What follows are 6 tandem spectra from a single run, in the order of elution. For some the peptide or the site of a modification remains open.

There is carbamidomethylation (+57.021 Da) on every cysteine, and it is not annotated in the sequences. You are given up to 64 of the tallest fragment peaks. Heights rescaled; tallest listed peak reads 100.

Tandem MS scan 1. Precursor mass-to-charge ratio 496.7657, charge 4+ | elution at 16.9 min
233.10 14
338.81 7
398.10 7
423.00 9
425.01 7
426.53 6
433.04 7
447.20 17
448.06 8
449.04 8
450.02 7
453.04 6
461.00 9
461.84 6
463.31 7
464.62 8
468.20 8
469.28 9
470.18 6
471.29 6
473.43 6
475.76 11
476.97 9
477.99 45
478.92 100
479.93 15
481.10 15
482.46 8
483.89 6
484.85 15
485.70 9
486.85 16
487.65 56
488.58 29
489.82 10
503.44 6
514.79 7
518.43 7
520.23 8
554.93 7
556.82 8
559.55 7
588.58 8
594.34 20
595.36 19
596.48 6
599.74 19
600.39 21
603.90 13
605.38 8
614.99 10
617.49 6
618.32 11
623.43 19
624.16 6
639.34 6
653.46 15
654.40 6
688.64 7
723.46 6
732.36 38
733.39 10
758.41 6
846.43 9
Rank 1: LAERPHCAATVVASASGKR isolated at M+3 (almost certain, 99%)
Chemical formula: C82H141N29O26S; Source protein: Glutathione S-transferase (CHLRE_15g636800v5, A0A2K3CWI8); Protein positions: 175-193; Protein's organism: Chlamydomonas reinhardtii; Precursor neutral mass: 1983.034 Da (M+3 peak); Residues the ladder does not order: A2-H6, A8-V11, S16-R19
Peaks accounted for: {"447.20": "y4+", "518.43": "y5+", "559.55": "y12++", "603.90": "b11++", "605.38": "y6+", "623.43": "y18+++", "639.34": "y13++", "653.46": "b12++", "732.36": "b14++", "758.41": "y8-NH3+", "846.43": "b7-H2O+"}

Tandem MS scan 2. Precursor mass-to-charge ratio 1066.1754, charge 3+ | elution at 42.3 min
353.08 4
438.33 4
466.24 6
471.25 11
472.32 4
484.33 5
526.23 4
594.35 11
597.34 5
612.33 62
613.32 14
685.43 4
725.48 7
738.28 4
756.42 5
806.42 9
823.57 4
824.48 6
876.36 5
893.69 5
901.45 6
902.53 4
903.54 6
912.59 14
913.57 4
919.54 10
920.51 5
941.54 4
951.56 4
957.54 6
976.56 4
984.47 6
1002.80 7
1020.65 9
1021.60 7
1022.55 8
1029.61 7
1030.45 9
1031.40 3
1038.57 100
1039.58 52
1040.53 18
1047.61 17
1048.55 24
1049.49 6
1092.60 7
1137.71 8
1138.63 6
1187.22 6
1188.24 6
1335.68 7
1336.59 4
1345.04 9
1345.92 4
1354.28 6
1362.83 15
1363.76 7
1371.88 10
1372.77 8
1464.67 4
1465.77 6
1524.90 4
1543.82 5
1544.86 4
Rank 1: TSGTCWENESEKNKGDSFVPGQATLPGGLK isolated at M+2 (highly likely, 90%)
Chemical formula: C136H212N38O49S; Source protein: RCC1-like domain-containing protein (CHLRE_12g498450v5, A8JGJ7); Protein positions: 176-205; Protein's organism: Chlamydomonas reinhardtii; Precursor neutral mass: 3195.504 Da (M+2 peak); Residues the ladder does not order: T1-C5, W6-E7, N8-S10, N13-K14, G15-D16, S17-F18, G21-Q22, T24-L25, P26-L29
Peaks accounted for: {"471.25": "y5+", "472.32": "y5+ iso1", "685.43": "y7+", "756.42": "y8+", "893.69": "y18++", "912.59": "b16++", "941.54": "y10+", "957.54": "y19++", "1020.65": "b18-H2O++ or y11-H2O+", "1022.55": "y20++", "1029.61": "b18++", "1038.57": "y11+", "1039.58": "y11+ iso1", "1048.55": "b9-NH3+", "1049.49": "b9-NH3+ iso1", "1137.71": "y12+", "1138.63": "y12+ iso1", "1187.22": "y23++", "1345.04": "y25++", "1362.83": "b25++", "1371.88": "y14+", "1372.77": "y14+ iso1", "1524.90": "b29++", "1543.82": "y16+", "1544.86": "y16+ iso1"}

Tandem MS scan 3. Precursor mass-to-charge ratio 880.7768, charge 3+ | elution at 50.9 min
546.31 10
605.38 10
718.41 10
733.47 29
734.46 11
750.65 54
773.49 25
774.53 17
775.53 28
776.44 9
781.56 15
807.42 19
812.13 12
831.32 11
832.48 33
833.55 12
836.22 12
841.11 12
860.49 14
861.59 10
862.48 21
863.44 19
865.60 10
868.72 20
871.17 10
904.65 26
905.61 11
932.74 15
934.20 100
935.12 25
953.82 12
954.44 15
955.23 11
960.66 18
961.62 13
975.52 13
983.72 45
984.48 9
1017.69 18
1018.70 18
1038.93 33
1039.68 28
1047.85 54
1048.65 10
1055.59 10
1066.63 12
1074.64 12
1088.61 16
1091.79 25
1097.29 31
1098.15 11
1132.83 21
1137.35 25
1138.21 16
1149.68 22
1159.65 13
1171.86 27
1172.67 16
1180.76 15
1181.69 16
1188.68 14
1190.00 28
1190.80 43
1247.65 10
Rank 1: LFDAVQVPLHDSEGGGGGAVQFDPVK isolated at M+1 (more likely than not, 80%) / LFDAVQ[Deamidated]VPLHDSEGGGGGAVQFDPVK (less likely, 20%)
Source protein: Pherophorin domain-containing protein (CHLRE_16g693300v5, A0A2K3CSG0); Protein positions: 438-463; Protein's organism: Chlamydomonas reinhardtii; Precursor neutral mass: 2639.309 Da (M+1 peak)
Peaks accounted for (top candidate): {"546.31": "b5+", "605.38": "y5+", "733.47": "y6+", "734.46": "y6+ iso1", "773.49": "b7+", "812.13": "b16++", "832.48": "y7+", "833.55": "y7+ iso1", "904.65": "b19++", "934.20": "y19++", "960.66": "y9+", "961.62": "y9+ iso1", "983.72": "y20++ or b9+", "1017.69": "y10+", "1047.85": "y21++", "1074.64": "y11+", "1091.79": "b22++", "1097.29": "y22++", "1132.83": "y23++", "1188.68": "y13+"}

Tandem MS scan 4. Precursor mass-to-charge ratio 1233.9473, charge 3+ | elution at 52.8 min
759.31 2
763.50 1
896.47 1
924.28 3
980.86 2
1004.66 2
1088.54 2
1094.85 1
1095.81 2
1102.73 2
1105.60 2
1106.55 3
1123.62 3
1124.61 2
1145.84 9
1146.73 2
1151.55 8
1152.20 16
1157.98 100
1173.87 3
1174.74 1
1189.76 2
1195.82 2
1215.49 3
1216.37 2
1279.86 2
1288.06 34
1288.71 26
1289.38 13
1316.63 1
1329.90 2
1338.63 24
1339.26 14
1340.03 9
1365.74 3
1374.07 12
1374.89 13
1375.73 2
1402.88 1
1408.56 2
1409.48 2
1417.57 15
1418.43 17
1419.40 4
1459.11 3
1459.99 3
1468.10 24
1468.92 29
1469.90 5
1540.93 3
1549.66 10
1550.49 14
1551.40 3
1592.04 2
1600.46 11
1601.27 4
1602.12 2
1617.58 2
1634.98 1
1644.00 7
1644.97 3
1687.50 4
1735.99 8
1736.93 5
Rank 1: LNPSSTYTSATPMSAEVIN[Deamidated]TDDVSLATFTEHLKR isolated at M+2 (highly likely, 90%)
Chemical formula: C159H253N41O58S; Source protein: Protein transport protein SEC23 (CHLRE_03g180850v5, A8JH39); Protein positions: 724-757; Protein's organism: Chlamydomonas reinhardtii; Precursor neutral mass: 3698.820 Da (M+2 peak); Residues the ladder does not order: L1-N2, P12-V17, I18-S24, L25-R34
Peaks accounted for: {"980.86": "y17++", "1105.60": "b11-H2O+", "1106.55": "b11-NH3+", "1123.62": "b11+", "1124.61": "b11+ iso1", "1157.98": "y32+++", "1215.49": "y10+", "1216.37": "y10+ iso1", "1288.06": "y23++", "1338.63": "y24++", "1374.07": "y25++", "1417.57": "y26++", "1468.10": "y27++", "1540.93": "y28-H2O++", "1549.66": "y28++", "1600.46": "y29++", "1644.00": "y30++", "1687.50": "y31++", "1735.99": "y32++"}

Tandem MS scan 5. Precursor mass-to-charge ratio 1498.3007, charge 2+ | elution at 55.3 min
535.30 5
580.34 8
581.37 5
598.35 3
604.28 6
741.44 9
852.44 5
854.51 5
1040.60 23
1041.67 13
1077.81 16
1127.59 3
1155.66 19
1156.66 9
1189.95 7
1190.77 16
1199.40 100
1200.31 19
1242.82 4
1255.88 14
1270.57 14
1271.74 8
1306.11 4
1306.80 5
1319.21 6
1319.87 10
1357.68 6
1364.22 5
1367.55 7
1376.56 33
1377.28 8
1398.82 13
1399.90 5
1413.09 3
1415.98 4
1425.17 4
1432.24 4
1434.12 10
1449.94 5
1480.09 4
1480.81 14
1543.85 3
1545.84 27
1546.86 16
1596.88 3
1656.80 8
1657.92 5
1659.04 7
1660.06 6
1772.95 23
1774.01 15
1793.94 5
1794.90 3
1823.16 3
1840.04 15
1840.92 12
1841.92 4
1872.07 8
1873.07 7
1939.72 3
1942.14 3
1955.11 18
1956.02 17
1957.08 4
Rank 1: LGVNTIPGIEEVNIFKDDSVIHFVNPK isolated at M+1 (almost certain, 99%)
Chemical formula: C137H216N34O41; Source protein: Nascent polypeptide-associated complex subunit beta (CHLRE_03g213537v5, A8JBX6); Protein positions: 46-72; Protein's organism: Chlamydomonas reinhardtii; Precursor neutral mass: 2994.587 Da (M+1 peak); Residues the ladder does not order: L1-T5, P7-E11, S19-V20, F23-V24, P26-K27
Peaks accounted for: {"580.34": "b6-H2O+", "598.35": "b6+", "604.28": "y5+", "741.44": "y6+", "854.51": "y7+", "1040.60": "y9+", "1041.67": "y9+ iso1", "1127.59": "b21++", "1155.66": "y10+", "1156.66": "y10+ iso1", "1199.40": "y21++", "1255.88": "y22++", "1270.57": "y11+", "1271.74": "y11+ iso1", "1319.21": "b24++", "1376.56": "b25++", "1398.82": "y12+", "1399.90": "y12+ iso1", "1432.24": "y26-H2O++", "1449.94": "b14+", "1545.84": "y13+", "1546.86": "y13+ iso1", "1596.88": "b15+", "1659.04": "y14+", "1660.06": "y14+ iso1", "1772.95": "y15+", "1774.01": "y15+ iso1", "1840.04": "b17+", "1840.92": "b17+ iso1", "1872.07": "y16+", "1873.07": "y16+ iso1", "1955.11": "b18+", "1956.02": "b18+ iso1"}

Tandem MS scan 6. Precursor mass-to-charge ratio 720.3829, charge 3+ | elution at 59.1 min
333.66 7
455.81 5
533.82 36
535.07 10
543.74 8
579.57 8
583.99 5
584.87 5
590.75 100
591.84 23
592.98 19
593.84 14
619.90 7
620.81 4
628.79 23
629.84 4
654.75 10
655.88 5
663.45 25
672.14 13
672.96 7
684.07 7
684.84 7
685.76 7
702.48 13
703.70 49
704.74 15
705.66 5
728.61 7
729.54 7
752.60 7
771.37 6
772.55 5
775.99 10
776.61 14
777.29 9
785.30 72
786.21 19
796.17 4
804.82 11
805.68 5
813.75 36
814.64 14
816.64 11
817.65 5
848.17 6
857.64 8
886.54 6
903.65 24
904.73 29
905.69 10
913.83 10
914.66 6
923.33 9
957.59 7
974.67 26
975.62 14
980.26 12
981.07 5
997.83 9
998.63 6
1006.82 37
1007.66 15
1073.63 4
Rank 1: AQNPDKTMAQVASLLGSIWK isolated at M+1 (more likely than not, 70%) / AQNPDKTMAQ[Deamidated]VASLLGSIWK (less likely, 15%) / AQN[Deamidated]PDKTMAQVASLLGSIWK (less likely, 10%)
Source protein: HMG box domain-containing protein (CHLRE_16g672300v5, A8J3F0); Protein positions: 156-175; Protein's organism: Chlamydomonas reinhardtii; Precursor neutral mass: 2158.127 Da (M+1 peak)
Peaks accounted for (top candidate): {"543.74": "b10++", "672.14": "b13++", "702.48": "y13++", "703.70": "y6+", "704.74": "y6+ iso1", "728.61": "b14++", "775.99": "b15-H2O++", "785.30": "b15++", "813.75": "b16++", "816.64": "y7+", "817.65": "y7+ iso1", "886.54": "b8+", "903.65": "y8+", "904.73": "b18-H2O++", "913.83": "b18++", "923.33": "y17++", "957.59": "b9+", "974.67": "y9+", "975.62": "y9+ iso1", "980.26": "y18++", "997.83": "b19-H2O++", "1006.82": "b19++"}

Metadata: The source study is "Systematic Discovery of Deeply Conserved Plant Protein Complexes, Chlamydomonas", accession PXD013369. The sample was taken from Chlamydomonas reinhardtii. The sample: run type: fraction series; material: whole cells; fraction: 50. The peptides result from digestion with trypsin. Fragmentation by CID. Fragments were measured at unit resolution, so match them within 0.5 m/z.